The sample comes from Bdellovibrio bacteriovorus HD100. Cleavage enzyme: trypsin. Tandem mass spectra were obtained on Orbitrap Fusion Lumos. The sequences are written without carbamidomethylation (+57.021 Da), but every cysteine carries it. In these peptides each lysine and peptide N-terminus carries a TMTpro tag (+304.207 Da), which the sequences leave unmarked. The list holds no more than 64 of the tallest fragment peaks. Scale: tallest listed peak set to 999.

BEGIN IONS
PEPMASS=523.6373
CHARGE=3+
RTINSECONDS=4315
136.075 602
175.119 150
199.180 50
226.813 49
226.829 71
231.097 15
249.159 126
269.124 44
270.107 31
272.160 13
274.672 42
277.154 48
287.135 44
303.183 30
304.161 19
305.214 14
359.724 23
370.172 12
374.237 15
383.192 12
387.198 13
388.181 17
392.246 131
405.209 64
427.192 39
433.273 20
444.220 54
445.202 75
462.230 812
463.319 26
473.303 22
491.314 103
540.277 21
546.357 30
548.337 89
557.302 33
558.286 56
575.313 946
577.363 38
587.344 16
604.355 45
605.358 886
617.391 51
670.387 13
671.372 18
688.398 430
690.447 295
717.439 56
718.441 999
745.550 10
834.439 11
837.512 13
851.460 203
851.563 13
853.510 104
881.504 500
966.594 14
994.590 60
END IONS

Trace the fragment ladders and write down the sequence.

The precursor sits at m/z 523.6373 with charge 3+, so the neutral mass is 1567.890 Da.

The y series goes from the C-terminus, and its starting value is water plus a proton (19.018):
y1 175.119: +156.101 = R
y2 304.161: +129.042 = E
y3 405.209: +101.048 = T
y4 462.230: +57.021 = G
y5 575.313: +113.083 = L/I
y6 688.398: +113.085 = L/I
y7 851.460: +163.062 = Y
Final y -> MH+: 717.44 = an unassigned stretch

From a start of one proton (1.007), the b ions read from the N-terminal end:
b1 392.246: +391.239 = S with the terminal +304.21
b2 491.314: +99.068 = V
b3 548.337: +57.023 = G
b4 605.358: +57.021 = G
b5 718.441: +113.083 = L/I
b6 881.504: +163.063 = Y
b7 994.590: +113.086 = L/I

The peptide assignment is SVGGLYIIGTER, for which the calculated mass is 1567.889 Da. Note that the steps do not separate L from I.

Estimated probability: 99%
Peaks accounted for: b5 at 718.441, y5 at 575.313, b4 at 605.358, y4 at 462.230, imm Y at 136.075, b6 at 881.504, y6 at 688.398, a5 at 690.447, y7 at 851.460, y1 at 175.119, b1 at 392.246, internal-LY-CO at 249.159, a6 at 853.510, b2 at 491.314, b3 at 548.337, y4-NH3 at 445.202, y3 at 405.209, b7 at 994.590, y5-NH3 at 558.286, y4-H2O at 444.220, internal-LY at 277.154, y2-NH3 at 287.135, a4 at 577.363, y5-H2O at 557.302, a2 at 463.319, b2-H2O at 473.303, y2 at 304.161, y6-NH3 at 671.372, y3-NH3 at 388.181, b4-H2O at 587.344, internal-TE at 231.097, cleaved tag at 305.214, a7 at 966.594, internal-IGT at 272.160, y6-H2O at 670.387, y3-H2O at 387.198, y7-NH3 at 834.439